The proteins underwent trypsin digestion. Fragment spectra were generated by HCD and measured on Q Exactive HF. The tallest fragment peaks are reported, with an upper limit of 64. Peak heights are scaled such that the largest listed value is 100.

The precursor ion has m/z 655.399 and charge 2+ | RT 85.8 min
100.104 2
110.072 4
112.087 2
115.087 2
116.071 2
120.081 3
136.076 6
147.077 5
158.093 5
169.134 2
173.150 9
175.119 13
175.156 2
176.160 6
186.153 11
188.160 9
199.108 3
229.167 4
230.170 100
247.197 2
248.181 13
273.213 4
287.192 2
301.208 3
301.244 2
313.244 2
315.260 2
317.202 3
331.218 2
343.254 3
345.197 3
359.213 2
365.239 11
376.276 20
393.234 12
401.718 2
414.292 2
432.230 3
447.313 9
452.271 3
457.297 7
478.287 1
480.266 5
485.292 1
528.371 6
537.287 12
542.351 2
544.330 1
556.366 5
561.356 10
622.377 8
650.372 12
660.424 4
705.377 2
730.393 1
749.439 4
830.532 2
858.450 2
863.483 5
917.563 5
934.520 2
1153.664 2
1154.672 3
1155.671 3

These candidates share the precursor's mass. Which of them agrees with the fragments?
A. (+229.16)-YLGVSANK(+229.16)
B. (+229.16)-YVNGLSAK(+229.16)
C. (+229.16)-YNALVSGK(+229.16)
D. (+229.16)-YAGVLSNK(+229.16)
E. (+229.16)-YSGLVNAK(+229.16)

The answer is E.

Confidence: high, 99%
Peak annotations:
376.276,y1 +K(+229.16)
447.313,y2 +A
561.356,y3 +N
660.424,y4 +V
830.532,y6 +GL
917.563,y7 +S
393.234,b1 +(+229.16)-Y
480.266,b2 +S
537.287,b3 +G
650.372,b4 +L
749.439,b5 +V
863.483,b6 +N
934.520,b7 +A
544.330,y3-NH3
365.239,a1
452.271,a2
622.377,a4
136.076,imm. Y
230.170,cleaved tag